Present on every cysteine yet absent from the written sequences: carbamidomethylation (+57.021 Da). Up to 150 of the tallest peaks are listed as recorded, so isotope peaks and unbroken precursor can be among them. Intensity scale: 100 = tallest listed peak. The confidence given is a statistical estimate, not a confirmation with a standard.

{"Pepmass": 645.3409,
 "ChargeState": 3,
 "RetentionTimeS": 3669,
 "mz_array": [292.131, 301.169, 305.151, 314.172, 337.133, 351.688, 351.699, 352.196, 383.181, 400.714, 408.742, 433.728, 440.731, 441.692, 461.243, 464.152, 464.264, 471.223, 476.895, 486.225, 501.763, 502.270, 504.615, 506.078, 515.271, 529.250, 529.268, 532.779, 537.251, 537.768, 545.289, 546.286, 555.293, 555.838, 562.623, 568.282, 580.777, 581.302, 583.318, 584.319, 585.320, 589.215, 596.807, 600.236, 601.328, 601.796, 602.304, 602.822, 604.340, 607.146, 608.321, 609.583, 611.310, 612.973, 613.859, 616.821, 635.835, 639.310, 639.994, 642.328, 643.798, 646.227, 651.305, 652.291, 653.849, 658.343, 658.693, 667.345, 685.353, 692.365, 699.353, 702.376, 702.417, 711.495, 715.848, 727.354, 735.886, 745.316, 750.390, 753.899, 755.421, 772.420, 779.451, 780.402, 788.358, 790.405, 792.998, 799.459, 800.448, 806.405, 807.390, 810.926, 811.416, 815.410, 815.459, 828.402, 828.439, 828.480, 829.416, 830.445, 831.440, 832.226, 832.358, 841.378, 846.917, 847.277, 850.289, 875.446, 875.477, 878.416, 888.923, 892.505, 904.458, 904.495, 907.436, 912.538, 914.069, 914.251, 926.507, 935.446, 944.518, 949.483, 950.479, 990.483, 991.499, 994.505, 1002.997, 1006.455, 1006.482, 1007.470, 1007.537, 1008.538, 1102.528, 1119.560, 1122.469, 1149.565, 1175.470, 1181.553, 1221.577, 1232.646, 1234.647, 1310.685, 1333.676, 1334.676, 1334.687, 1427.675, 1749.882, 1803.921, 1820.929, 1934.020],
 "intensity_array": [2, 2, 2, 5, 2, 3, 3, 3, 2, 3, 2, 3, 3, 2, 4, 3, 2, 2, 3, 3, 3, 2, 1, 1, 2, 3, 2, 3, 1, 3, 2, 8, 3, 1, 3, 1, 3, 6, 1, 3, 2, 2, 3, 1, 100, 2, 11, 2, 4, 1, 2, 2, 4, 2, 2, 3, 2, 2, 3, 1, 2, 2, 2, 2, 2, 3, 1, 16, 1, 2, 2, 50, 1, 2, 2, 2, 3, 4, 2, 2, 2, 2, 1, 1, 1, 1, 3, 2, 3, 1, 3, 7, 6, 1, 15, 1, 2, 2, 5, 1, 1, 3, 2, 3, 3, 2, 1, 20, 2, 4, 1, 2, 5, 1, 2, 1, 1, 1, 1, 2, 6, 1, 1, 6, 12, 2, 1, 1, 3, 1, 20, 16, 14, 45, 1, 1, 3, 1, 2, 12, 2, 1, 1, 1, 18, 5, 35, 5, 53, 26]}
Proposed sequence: IAENRPFYQITPLTDR
Reliability: almost certain, 99%
Modified residues: none
Elemental formula: C87H136N24O26
Intensity explained: 56%
Cleavages seen: 11 of 15
From protein: NADH-quinone oxidoreductase subunit D (nuoD, A5FKI7)
Location: 71-86
Measured neutral mass: 1933.001 Da
Residues the ladder does not order: P6-F7, P12-L13, T14-R16
Peak annotations: y5 2+ at 301.169 | b3 at 314.172 | y6 2+ at 351.688 | int(NRPF) at 515.271 | y9-NH3 2+ at 545.289 | y5-H2O at 583.318 | b5 at 584.319 | b5 M+1 at 585.320 | y5 at 601.328 | b10-NH3 2+ at 608.321 | b10 2+ at 616.821 | b11-H2O 2+ at 658.343 | b11 2+ at 667.345 | y6-NH3 at 685.353 | y6 at 702.376 | y12 2+ at 753.899 | b13 2+ at 772.420 | y13 2+ at 810.926 | b7-NH3 at 811.416 | y7 at 815.459 | b7 at 828.439 | y14 2+ at 875.446 | y8-NH3 at 926.507 | b8 at 991.499 | b9-NH3 at 1102.528 | b9 at 1119.560 | b10 at 1232.646 | b11 at 1333.676 | b11 M+1 at 1334.676 | y14 at 1749.882 | y15-NH3 at 1803.921 | y15 at 1820.929

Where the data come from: Organism(s): Flavobacterium johnsoniae. Experimental condition: medium: CYE medium. Protease for the digest: trypsin. Which instrument? timsTOF Pro.